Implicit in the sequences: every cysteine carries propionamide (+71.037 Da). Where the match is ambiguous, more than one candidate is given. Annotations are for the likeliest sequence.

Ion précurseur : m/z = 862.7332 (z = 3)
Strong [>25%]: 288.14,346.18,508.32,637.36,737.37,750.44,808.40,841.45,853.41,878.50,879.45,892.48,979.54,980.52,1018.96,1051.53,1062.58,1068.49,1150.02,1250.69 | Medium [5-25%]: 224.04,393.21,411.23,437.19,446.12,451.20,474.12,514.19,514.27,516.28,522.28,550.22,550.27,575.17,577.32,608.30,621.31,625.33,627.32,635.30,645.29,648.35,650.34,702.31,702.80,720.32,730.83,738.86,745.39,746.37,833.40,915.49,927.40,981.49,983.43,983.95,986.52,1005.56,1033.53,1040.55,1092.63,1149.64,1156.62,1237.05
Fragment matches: b2 at 288.14 | int CYV at 437.19 | b3 at 451.20 | a4 at 522.28 | b4 at 550.27 | b5 at 621.31 | y6 at 650.34 | y7 at 737.37 | y8 at 808.40 | y9 at 879.45 | y18(2+) at 983.43 | y19(2+) at 1018.96 | y11 at 1051.53 | y20(2+) at 1068.49 | y21(2+) at 1150.02 | y22(2+) at 1237.05
Best candidate: LCYVALDFEQEMATAASSSSLEK with a sodium ion in place of a proton (+21.982 Da); the site is not settled [high]

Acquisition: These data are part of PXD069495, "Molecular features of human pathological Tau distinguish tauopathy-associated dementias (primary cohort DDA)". Biological source: Homo sapiens. Sample details: material: cerebral cortex; clinical group: chronic traumatic encephalopathy; extract: sarkosyl-insoluble fraction. The peptides result from digestion with trypsin. Spectrometer: timsTOF Pro.